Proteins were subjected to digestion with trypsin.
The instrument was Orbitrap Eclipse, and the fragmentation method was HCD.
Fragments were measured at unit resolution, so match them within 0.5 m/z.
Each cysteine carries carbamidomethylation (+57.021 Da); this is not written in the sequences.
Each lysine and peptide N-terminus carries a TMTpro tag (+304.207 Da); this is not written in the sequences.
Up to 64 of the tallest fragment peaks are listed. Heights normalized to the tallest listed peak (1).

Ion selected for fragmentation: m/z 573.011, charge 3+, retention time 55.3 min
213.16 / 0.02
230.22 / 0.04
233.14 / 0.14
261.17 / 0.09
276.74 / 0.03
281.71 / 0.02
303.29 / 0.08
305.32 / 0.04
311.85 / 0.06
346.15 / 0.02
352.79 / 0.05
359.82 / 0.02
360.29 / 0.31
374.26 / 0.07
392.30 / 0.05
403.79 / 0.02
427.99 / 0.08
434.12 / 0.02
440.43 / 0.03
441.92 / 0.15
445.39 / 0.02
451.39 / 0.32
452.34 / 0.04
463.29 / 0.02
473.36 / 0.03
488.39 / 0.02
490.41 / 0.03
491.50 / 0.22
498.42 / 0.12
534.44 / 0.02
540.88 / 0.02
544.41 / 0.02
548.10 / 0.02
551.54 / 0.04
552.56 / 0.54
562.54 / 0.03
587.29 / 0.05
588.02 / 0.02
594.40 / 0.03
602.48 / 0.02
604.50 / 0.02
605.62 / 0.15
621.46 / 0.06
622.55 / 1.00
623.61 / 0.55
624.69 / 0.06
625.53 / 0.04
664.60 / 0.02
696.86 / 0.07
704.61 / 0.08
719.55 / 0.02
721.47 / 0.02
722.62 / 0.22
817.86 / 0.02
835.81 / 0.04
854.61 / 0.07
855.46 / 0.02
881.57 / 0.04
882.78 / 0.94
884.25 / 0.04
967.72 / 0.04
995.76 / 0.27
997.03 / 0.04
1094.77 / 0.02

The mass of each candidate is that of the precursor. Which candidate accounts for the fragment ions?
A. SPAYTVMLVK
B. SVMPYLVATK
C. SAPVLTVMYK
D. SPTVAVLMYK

The answer is B. Matched b and y ions stand at 2 for A, 15 for B, 4 for C and 2 for D.

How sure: 0.99
Peaks accounted for: b4 2+ at 360.29, b5 2+ at 441.92, y1 at 451.39, y1 isotope at 452.34, b2 at 491.50, b6 2+ at 498.42, b7 2+ at 548.10, y2 at 552.56, b3-H2O at 604.50, b3 at 622.55, y3 at 623.61, y3 isotope at 624.69, y4-H2O at 704.61, b4 at 719.55, y4 at 722.62, y5 at 835.81, b5 at 882.78, b6 at 995.76, b7 at 1094.77